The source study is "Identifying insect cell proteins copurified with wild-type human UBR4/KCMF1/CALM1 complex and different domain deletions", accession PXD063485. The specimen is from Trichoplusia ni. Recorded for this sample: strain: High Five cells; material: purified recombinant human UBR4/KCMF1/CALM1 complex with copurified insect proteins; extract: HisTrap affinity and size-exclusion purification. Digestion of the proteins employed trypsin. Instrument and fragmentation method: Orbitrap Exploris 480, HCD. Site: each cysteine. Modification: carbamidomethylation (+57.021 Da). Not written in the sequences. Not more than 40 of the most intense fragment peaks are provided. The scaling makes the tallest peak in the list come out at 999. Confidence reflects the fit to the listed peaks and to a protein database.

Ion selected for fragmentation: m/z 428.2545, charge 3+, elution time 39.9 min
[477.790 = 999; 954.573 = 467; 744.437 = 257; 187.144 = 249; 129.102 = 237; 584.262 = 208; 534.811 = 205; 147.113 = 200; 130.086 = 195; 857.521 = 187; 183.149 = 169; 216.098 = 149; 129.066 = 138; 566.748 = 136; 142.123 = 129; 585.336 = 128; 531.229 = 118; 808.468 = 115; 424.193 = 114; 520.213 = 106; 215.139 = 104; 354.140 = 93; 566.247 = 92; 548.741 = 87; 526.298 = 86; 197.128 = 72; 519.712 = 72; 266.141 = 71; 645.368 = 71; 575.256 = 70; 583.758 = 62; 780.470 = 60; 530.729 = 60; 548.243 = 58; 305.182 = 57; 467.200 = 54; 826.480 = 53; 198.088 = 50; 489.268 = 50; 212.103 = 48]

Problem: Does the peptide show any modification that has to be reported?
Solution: No modifications to list.

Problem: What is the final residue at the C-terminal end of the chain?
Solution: Lysine, i.e. K.

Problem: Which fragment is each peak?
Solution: 129.10 y1-H2O+, 130.09 y1-NH3+, 147.11 y1+, 187.14 a2+, 197.13 b2-H2O+, 198.09 internal TN-H2O, 212.10 internal NP, 215.14 b2+, 216.10 internal TN, 305.18 y3+, 477.79 y9++, 489.27 y5+, 526.30 y10-NH3++, 534.81 y10++, 585.34 y11++, 645.37 y6+, 744.44 y7+, 857.52 y8+, 954.57 y9+

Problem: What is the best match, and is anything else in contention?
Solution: ITNPIVRPSSAK (near certain)

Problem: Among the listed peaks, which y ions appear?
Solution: y1, y3, y5, y6, y7, y8, y9, y10 and y11.

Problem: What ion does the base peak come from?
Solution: The signal at m/z 477.790 is annotated y9++: the last 9 residues (PIVRPSSAK), charge 2+.

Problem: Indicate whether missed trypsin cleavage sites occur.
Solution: Zero.